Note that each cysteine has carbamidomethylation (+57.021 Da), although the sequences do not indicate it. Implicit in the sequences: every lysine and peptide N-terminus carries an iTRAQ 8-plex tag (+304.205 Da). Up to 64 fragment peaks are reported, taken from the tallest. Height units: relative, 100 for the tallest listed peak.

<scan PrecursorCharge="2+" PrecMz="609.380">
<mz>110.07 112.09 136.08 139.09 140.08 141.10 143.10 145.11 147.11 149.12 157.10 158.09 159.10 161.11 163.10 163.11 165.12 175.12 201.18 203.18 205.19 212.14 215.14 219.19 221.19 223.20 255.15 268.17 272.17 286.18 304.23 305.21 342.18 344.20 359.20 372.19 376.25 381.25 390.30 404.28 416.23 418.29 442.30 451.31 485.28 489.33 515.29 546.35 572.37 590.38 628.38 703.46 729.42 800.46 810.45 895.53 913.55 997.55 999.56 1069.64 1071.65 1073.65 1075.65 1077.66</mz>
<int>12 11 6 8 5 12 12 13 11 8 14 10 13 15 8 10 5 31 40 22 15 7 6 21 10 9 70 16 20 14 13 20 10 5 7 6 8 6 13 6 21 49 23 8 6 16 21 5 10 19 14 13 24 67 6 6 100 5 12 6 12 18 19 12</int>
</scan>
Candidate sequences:
1) LATLVGSPR | near certain
Calculated monoisotopic mass: 1216.7446 Da
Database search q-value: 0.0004
Protein match: C-terminal processing peptidase (PHATRDRAFT_49652, B7GBC3)
Taxon: Phaeodactylum tricornutum
Measured neutral mass: 1216.745 Da
Residues whose order the peaks leave open: none
Ion assignments: y1 at 175.12; y2 at 272.17; y3 at 359.20; y4 at 416.23; y5 at 515.29; y6 at 628.38; y7 at 729.42; y8 at 800.46; b1 at 418.29; b2 at 489.33; b3 at 590.38; b4 at 703.46; y1-NH3 at 158.09; y2-NH3 at 255.15; y3-NH3 at 342.18; b3-H2O at 572.37; a1 at 390.30; internal ATL-H2O at 268.17; internal ATL at 286.18; imm. R-NH3 at 112.09

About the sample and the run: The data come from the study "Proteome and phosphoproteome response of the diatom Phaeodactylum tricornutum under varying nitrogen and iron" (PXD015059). The biological source of the sample is Phaeodactylum tricornutum. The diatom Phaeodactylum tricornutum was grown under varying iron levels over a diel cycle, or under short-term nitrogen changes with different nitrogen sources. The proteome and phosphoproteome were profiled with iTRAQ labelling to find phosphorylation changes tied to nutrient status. Experimental condition: material: cells. Enzyme: trypsin. MS used: LTQ Orbitrap Velos.